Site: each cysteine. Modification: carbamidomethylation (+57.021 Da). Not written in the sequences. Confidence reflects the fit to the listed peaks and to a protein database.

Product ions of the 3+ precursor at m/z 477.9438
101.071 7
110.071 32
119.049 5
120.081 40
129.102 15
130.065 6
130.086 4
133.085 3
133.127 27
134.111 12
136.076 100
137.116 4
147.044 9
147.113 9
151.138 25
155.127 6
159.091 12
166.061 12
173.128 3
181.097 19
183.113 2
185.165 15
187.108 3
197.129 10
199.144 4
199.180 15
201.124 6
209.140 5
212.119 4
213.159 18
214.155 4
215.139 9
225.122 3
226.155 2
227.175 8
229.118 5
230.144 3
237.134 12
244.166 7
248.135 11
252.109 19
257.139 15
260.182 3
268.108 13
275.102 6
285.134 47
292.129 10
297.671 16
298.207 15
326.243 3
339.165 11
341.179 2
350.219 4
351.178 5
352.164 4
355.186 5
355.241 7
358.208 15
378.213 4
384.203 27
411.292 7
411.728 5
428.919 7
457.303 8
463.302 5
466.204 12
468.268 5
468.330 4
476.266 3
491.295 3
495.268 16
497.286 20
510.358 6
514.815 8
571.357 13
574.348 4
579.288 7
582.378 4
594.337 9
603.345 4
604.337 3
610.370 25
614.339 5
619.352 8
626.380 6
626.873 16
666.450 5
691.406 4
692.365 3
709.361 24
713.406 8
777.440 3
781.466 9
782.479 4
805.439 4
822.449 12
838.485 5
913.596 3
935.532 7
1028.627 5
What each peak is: immonium H (110.071); immonium F (120.081); y1-H2O (129.102); y1-NH3 (130.086); y1 (147.113); y2-H2O (226.155); y2 (244.166); y4 2+ (248.135); a2 (257.139); b2 (285.134); y5 2+ (297.671); internal VLL (326.243); y3-NH3 (341.179); internal HVL (350.219); internal VHN (351.178); internal DVH (352.164); y6 2+ (355.186); y3 (358.208); b3 (384.203); y7 2+ (411.728); y11 3+ (428.919); internal HVLL (463.302); internal DVHN (466.204); y8 2+ (468.268); y4 (495.268); b4 (497.286); y10 2+ (574.348); a5 (582.378); y5 (594.337); b5 (610.370); y6 (709.361); y7 (822.449); b7 (838.485); y8 (935.532)
Possible peptides:
#1 FHVLLIDVHNPK [0.99]
Calculated monoisotopic mass: 1430.8034 Da | Error: +4.3 ppm | Explained intensity: 41% | Cleavages seen: 11 of 11 | From protein: Peptidyl-prolyl cis-trans isomerase FKBP10 (FKBP10, Q96AY3) | Position in protein: 254-265 | Measured neutral mass: 1430.810 Da | Order not fixed by the main ion series: none

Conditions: Sample organism: Homo sapiens. The sample: strain: HCA2-hTert; material: primary fibroblasts; genotype: ATG5 knockout; treatment: heavy SILAC labeling (13C6 Arg, 13C6 Lys); time: 4 days of labeling; medium: SILAC MEM with 15% dialyzed FBS; setting: confluent quiescent culture; fraction: 7. Tandem mass spectra were obtained by HCD.